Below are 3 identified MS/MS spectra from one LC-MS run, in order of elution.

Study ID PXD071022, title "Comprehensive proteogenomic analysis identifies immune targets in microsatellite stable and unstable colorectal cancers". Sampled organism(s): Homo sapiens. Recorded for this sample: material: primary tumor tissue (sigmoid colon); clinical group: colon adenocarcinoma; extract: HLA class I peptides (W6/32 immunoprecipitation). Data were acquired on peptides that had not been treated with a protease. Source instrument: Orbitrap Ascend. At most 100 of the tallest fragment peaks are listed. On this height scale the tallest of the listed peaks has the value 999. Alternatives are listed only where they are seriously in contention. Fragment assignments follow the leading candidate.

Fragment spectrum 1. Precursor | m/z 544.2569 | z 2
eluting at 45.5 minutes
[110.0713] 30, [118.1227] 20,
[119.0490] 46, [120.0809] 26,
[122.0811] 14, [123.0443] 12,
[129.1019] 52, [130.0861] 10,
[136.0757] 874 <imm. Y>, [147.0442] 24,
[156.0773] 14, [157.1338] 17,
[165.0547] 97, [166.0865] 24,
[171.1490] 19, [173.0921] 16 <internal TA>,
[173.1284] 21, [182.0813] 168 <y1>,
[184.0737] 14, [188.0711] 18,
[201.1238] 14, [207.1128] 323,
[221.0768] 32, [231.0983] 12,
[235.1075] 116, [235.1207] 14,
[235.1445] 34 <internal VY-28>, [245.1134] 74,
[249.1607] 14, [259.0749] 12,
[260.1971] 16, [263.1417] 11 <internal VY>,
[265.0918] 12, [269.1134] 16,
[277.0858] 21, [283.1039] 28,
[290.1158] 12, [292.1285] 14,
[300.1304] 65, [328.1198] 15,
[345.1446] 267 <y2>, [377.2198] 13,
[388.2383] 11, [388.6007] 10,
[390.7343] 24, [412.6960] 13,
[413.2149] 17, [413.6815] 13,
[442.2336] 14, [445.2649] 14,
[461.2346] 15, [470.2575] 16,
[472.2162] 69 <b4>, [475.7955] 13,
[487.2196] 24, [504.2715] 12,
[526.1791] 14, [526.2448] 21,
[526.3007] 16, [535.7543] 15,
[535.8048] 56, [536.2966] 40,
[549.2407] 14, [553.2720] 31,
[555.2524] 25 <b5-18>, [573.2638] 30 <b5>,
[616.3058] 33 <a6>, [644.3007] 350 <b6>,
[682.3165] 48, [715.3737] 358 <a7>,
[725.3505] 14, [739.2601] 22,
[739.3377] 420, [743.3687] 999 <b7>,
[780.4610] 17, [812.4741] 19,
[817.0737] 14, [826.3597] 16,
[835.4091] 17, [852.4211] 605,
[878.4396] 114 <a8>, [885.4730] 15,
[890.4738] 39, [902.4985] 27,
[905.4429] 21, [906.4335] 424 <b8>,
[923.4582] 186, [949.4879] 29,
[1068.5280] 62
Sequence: RAEDTAVYY
Confidence: 95%
Other candidates: n/a
Modifications: none
Explained intensity: 54%
Bonds covered: 5 of 8

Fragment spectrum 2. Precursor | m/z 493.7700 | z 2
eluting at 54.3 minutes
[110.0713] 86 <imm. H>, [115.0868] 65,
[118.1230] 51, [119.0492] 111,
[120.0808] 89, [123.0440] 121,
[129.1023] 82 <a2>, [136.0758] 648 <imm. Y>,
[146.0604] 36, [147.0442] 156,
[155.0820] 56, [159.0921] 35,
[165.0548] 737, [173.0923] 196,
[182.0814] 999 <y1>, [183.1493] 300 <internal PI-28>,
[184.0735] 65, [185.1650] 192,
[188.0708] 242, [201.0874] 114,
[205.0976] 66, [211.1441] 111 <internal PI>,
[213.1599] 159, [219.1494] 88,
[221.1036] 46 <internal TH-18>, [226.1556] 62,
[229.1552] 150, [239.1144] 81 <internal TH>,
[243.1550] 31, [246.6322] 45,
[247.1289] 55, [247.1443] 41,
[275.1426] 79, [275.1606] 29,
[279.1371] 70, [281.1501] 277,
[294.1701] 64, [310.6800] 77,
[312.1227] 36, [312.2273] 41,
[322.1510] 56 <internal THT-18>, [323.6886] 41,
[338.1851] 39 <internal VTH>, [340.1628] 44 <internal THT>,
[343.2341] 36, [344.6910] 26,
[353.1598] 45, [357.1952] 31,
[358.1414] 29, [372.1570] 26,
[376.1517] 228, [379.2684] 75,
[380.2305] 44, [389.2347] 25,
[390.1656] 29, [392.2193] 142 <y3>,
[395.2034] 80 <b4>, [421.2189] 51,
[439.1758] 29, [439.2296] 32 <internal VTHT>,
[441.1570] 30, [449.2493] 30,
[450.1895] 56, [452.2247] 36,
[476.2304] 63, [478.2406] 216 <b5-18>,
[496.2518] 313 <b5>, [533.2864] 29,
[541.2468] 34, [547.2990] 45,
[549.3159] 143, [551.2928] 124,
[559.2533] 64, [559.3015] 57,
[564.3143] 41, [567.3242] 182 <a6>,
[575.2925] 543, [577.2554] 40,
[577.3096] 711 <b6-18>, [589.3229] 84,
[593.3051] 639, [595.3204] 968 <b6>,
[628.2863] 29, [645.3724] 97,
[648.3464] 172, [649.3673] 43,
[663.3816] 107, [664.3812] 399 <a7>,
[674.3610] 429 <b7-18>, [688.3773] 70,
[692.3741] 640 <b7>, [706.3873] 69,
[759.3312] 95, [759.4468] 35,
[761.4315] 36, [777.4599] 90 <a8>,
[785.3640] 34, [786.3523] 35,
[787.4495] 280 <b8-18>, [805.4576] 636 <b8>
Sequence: GVTHTVPIY
Confidence: 85%
Other candidates: another sequence or form (15%)
Modifications: none
Explained intensity: 51%
Bonds covered: 5 of 8

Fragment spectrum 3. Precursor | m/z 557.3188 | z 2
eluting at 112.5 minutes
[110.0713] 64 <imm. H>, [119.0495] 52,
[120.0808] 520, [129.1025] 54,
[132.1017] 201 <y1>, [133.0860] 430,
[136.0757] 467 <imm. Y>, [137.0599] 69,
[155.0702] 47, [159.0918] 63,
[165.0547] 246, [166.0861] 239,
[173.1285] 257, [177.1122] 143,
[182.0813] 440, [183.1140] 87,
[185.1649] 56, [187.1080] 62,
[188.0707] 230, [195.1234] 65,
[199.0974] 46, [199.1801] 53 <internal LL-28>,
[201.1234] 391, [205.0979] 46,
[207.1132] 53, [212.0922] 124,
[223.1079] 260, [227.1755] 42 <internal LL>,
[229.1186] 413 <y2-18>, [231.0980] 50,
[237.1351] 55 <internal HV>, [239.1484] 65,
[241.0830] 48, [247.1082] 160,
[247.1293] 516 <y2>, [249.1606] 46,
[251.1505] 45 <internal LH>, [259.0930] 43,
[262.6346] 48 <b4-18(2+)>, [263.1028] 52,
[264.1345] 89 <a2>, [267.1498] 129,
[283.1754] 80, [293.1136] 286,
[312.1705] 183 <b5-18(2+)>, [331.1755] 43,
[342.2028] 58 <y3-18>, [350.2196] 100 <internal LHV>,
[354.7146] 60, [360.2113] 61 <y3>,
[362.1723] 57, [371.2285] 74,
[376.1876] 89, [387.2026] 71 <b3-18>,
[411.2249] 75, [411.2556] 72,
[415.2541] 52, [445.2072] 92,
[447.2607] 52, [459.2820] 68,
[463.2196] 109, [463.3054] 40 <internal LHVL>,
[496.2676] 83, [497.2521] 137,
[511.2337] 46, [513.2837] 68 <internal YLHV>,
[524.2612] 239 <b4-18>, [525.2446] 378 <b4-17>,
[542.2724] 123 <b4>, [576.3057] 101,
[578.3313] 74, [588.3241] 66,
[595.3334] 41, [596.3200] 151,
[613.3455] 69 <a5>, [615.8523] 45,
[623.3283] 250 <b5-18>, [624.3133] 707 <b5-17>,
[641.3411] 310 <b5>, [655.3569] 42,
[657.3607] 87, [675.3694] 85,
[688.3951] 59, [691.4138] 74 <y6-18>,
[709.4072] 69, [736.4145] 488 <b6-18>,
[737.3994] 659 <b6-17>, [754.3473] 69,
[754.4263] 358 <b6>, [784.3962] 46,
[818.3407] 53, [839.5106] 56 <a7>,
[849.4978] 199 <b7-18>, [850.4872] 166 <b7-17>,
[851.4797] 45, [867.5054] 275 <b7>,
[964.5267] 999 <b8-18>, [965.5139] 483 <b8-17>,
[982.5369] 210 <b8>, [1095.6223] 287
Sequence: QYLHVLLDL
Confidence: 95%
Other candidates: n/a
Modifications: none
Explained intensity: 54%
Bonds covered: 5 of 8
Taxon: Homo sapiens